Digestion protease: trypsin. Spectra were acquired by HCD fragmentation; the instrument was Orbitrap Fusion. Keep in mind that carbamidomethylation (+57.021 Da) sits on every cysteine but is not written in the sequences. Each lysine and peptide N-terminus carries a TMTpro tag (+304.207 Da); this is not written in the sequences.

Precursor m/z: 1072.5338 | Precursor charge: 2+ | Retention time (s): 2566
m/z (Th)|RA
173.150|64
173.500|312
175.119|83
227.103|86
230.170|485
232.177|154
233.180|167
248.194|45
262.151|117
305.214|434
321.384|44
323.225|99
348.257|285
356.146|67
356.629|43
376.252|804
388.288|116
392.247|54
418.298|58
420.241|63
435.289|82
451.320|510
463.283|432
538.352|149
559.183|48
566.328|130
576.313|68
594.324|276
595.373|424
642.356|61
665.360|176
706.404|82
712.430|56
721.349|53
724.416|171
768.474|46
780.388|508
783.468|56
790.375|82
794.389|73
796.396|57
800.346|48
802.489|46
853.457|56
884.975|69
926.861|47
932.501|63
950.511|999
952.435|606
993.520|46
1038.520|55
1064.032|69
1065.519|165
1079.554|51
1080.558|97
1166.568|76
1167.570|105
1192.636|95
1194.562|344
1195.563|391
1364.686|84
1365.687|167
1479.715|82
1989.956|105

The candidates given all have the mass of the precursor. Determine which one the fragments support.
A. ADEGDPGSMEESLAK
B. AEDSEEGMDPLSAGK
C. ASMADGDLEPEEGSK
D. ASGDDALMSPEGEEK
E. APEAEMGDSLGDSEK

C = ASMADGDLEPEEGSK.

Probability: 0.99
Ions assigned: 227.10 = EP internal, 305.21 = cleaved tag, 348.26 = a1, 356.15 = EPE internal, 376.25 = b1, 435.29 = a2, 451.32 = y1, 463.28 = b2, 538.35 = y2, 566.33 = a3, 576.31 = b3-18, 594.32 = b3, 595.37 = y3, 665.36 = b4, 706.40 = y4-18, 724.42 = y4, 780.39 = b5, 853.46 = y5, 932.50 = y6-18, 950.51 = y6, 952.44 = b7, 1064.03 = p-17(2+), 1065.52 = b8, 1079.55 = y7, 1166.57 = a9, 1167.57 = a9 isotope, 1192.64 = y8, 1194.56 = b9, 1195.56 = b9 isotope, 1364.69 = y10, 1479.72 = y11